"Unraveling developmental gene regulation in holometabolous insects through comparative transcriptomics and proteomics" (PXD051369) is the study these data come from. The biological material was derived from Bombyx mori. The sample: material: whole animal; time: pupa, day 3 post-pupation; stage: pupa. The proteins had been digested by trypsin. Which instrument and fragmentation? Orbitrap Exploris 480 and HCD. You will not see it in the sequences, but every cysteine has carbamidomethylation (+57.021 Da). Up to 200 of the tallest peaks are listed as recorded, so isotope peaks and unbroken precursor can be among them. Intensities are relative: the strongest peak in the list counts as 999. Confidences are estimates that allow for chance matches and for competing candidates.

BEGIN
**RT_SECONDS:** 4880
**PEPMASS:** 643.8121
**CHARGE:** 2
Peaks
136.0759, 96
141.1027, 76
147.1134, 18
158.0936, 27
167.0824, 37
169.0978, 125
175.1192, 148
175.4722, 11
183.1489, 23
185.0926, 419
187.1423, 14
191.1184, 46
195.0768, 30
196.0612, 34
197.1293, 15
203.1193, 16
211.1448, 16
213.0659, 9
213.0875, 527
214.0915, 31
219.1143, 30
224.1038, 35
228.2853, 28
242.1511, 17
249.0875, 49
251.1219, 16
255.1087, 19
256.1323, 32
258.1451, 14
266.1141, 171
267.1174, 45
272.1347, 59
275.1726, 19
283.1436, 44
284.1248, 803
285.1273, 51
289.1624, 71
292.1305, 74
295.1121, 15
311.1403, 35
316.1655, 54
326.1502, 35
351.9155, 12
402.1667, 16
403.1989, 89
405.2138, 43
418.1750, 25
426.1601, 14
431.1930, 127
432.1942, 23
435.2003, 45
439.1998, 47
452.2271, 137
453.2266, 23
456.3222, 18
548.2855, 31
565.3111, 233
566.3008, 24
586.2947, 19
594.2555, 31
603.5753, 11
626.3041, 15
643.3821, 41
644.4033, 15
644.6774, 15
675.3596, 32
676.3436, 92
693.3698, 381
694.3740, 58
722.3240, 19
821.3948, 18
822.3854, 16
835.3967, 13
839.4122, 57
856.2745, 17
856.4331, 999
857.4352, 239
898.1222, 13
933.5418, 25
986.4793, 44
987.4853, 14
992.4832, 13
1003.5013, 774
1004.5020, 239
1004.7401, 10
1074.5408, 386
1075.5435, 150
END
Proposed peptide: DPAFYQLYNR [very high]
Chemical formula: C60H83N15O17; Calculated monoisotopic mass: 1285.6091 Da; Precursor error: +0.4 ppm; Bond coverage: 9 of 9; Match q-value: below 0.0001; Observed mass: 1285.610 Da
Identified fragments: 136.08 imm(Y); 141.10 internal PA-CO; 158.09 y1-NH3+; 169.10 internal PA; 175.12 y1+; 185.09 a2+; 191.12 internal AF-CO; 195.08 b2-H2O+; 213.09 b2+; 214.09 b2+ isotope; 219.11 internal AF; 242.15 internal QL; 256.13 a3+; 266.11 b3-H2O+; 267.12 b3-H2O+ isotope; 272.13 y2-NH3+; 283.14 internal FY-CO; 284.12 b3+; 285.13 b3+ isotope; 289.16 y2+; 292.13 internal YQ; 311.14 internal FY; 316.17 internal PAF; 403.20 a4+; 405.21 internal YQL; 431.19 b4+; 432.19 b4+ isotope; 435.20 y3-NH3+; 439.20 internal FYQ; 452.23 y3+; 453.23 y3+ isotope; 548.29 y4-NH3+; 565.31 y4+; 586.29 y9++; 594.26 b5+; 676.34 y5-NH3+; 693.37 y5+; 694.37 y5+ isotope; 835.40 b7+; 839.41 y6-NH3+; 856.43 y6+; 857.44 y6+ isotope; 986.48 y7-NH3+; 987.49 y7-NH3+ isotope; 1003.50 y7+; 1004.50 y7+ isotope; 1074.54 y8+; 1075.54 y8+ isotope